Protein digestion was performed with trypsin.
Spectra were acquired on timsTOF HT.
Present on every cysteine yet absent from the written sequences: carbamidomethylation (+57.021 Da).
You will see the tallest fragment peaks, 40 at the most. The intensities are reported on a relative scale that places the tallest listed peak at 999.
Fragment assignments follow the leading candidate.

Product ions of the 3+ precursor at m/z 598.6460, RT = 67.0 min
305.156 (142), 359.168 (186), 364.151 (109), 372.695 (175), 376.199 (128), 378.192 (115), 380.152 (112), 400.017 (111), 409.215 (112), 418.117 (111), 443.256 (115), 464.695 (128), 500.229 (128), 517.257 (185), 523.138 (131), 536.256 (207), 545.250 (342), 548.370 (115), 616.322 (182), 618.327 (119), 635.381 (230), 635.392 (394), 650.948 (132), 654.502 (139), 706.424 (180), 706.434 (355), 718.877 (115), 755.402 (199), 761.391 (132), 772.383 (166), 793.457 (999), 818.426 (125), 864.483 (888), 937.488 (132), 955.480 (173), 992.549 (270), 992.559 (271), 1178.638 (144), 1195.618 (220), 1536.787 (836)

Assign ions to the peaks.
635.392  y(5)
706.424  y(6) +A
793.457  y(7) +S
864.483  y(8) +A
992.549  y(9) +Q
1178.638  y(10) +W
1536.787  y(13) +PNF
818.426  y(14)++ +V
305.156  y(2)-NH3
359.168  int(PNF)
545.250  int(PNFW)

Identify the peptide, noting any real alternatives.
SAVPNFWQASASLLFR
How sure: secure

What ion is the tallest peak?
m/z 793.457 = y(7); the last 7 residues (SASLLFR), charge 1+.

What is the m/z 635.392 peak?
The ion observed at m/z 635.392 is y(5). It represents the last 5 residues (SLLFR), charge 1+.